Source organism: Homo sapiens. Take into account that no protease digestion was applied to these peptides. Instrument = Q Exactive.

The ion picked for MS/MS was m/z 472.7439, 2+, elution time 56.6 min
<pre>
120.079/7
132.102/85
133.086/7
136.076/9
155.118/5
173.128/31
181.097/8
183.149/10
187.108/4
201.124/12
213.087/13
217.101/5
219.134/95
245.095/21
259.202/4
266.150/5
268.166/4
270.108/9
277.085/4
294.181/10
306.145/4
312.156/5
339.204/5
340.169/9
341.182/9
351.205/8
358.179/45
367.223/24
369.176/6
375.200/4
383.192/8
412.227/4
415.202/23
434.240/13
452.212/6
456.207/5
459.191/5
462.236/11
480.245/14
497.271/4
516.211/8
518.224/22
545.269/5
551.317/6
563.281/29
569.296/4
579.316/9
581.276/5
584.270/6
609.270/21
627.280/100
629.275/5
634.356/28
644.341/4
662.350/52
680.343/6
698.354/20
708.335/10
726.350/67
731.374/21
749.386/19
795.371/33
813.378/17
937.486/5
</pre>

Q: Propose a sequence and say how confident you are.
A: M(ox)PIGPDVSL, almost certain

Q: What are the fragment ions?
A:
627.280: b6
219.134: y2
132.102: y1
726.350: b7
662.350: b7-CH4SO
358.179: b3
795.371: b8-H2O
563.281: b6-CH4SO
415.202: b4
609.270: b6-H2O
245.095: b2
698.354: a7
749.386: b8-CH4SO
813.378: b8
480.245: int. PIGPD
213.087: int. PD
201.124: y2-H2O
708.335: b7-H2O
294.181: b3-CH4SO
579.316: int. PIGPDV
340.169: b3-H2O
270.108: int. GPD
383.192: int. IGPD
181.097: b2-CH4SO
351.205: b4-CH4SO
369.176: int. GPDV
312.156: int. PDV
217.101: a2
187.108: int. VS
569.296: y6-H2O
268.166: int. PIG

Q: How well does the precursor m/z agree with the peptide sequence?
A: m/z calculated: 472.7415. Resulting error: +5.1 ppm.

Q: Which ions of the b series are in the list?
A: b2, b3, b4, b6, b7 and b8.